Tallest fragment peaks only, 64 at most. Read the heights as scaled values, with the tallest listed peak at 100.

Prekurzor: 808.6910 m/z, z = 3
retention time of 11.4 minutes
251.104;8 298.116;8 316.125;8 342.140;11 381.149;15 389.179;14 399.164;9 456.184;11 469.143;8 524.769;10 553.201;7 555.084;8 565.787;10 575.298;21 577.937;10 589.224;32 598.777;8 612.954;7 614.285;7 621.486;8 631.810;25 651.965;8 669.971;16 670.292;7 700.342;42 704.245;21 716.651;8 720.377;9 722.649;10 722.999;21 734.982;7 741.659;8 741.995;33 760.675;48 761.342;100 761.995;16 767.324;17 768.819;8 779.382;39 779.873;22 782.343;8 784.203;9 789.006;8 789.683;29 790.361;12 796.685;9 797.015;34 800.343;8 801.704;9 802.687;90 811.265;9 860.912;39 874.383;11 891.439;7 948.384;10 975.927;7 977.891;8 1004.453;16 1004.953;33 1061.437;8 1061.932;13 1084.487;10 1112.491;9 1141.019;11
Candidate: GSGGGTGDDYGTHNTRGGGGMTGAVGK (fairly confident, 90%)
Mods: none; Theoretical neutral mass: 2423.0520 Da; Mass error: -0.3 ppm; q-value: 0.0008; Species: Cicer arietinum; Observed mass: 2423.051 Da; Specificity: one end was not made by the enzyme; Residues the ladder does not order: G11-T12, N14-R16, G20-A24, V25-K27
Annotation:
mz,ion
802.687,p-H2O³⁺
760.675,y25³⁺
700.342,y15²⁺
860.912,y18²⁺
779.382,y17²⁺
1004.953,y21²⁺ isotope
589.224,b8
789.683,y26³⁺
631.810,y14²⁺
704.245,b9
767.324,b16²⁺
1004.453,y21²⁺
1061.932,b24²⁺ isotope
456.184,b7-H2O
565.787,y13-H2O²⁺
720.377,y8
399.164,b6-H2O
298.116,b5-H2O
316.125,b5
1061.437,b24²⁺
975.927,y20²⁺
891.439,y11

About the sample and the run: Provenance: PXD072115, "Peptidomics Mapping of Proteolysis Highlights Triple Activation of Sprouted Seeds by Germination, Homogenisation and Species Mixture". The instrument in this experiment was timsTOF Pro.